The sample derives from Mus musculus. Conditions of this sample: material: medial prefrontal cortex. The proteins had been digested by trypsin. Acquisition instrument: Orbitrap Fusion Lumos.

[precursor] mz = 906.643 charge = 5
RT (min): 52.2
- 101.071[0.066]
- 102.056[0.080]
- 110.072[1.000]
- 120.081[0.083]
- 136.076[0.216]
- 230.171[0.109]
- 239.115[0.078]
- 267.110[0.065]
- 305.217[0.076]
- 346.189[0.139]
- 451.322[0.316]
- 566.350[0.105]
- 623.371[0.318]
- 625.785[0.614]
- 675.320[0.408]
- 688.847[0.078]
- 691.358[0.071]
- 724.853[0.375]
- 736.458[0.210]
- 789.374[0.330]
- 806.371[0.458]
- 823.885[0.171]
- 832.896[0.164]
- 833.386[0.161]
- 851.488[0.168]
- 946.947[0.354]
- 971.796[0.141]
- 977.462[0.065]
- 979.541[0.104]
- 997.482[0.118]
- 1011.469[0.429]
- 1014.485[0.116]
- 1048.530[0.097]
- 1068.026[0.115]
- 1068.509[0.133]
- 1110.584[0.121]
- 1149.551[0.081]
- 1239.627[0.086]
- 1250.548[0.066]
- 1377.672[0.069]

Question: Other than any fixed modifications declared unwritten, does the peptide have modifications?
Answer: Yes, specifically a TMTpro tag on the N-terminus and a TMTpro tag on K34.

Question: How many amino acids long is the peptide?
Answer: Its length is 34 residues.

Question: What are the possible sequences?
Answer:
1) (tmtpro)-RDDNNESDVVESLDEIYHTGTFAQIHEMQDLGDK(tmtpro)	secure, 99%

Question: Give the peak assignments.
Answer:
110.072 imm(H)
625.785 b8++
1011.469 b15++
675.320 b9++
724.853 b10++
946.947 b14++
789.374 b11++
623.371 y3
451.322 y1
136.076 imm(Y)
736.458 y4
823.885 b12-H2O++
851.488 y5
832.896 b12++
346.189 b3++
1110.584 y7
566.350 y2
979.541 y6
1239.627 y8
120.081 imm(F)
1149.551 b17++
102.056 imm(E)
688.847 y9++
239.115 int. HT
305.217 tag ion
101.071 imm(Q)
267.110 int. HE

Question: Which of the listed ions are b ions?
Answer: b3, b8, b9, b10, b11, b12, b14, b15 and b17.

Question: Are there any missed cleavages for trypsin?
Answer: The missed-cleavage count is 1, with no cut after R1.

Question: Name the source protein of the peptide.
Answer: Lon protease homolog, mitochondrial (Lonp1, Q8CGK3), residues 158 to 191.

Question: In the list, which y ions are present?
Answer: y1, y2, y3, y4, y5, y6, y7, y8 and y9.